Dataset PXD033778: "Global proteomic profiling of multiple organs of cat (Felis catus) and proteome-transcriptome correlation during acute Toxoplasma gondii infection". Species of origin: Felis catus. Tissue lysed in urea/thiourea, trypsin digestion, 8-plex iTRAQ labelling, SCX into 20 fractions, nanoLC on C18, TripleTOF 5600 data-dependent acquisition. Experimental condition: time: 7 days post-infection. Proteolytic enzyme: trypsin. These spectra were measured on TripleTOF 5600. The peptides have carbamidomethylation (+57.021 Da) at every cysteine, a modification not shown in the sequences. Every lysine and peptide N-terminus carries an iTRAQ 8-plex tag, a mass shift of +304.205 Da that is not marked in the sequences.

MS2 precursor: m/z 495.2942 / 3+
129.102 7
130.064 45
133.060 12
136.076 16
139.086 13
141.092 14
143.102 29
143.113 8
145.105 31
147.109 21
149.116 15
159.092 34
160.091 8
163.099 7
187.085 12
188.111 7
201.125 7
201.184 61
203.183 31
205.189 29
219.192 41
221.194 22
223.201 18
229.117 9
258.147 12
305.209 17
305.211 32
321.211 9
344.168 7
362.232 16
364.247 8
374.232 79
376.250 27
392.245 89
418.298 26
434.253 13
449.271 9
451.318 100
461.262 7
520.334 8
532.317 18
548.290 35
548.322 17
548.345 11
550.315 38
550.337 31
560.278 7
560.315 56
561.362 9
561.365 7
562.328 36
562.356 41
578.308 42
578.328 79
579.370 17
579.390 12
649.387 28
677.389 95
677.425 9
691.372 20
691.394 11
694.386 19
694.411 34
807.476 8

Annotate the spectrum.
{"y1 +K": 451.318, "y2 +Q": 579.370, "y3 +D": 694.411, "y4 +I": 807.476, "b1 +S": 392.245, "b2 +W": 578.328, "b3 +V": 677.389, "y2-H2O": 561.365, "y2-NH3": 562.356, "b2-H2O": 560.315, "a1": 364.247, "a2": 550.337, "a3": 649.387, "imm W": 159.092, "whole tag": 305.211}

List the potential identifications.
SWVIDQK
Match confidence: 0.99
Runners-up: -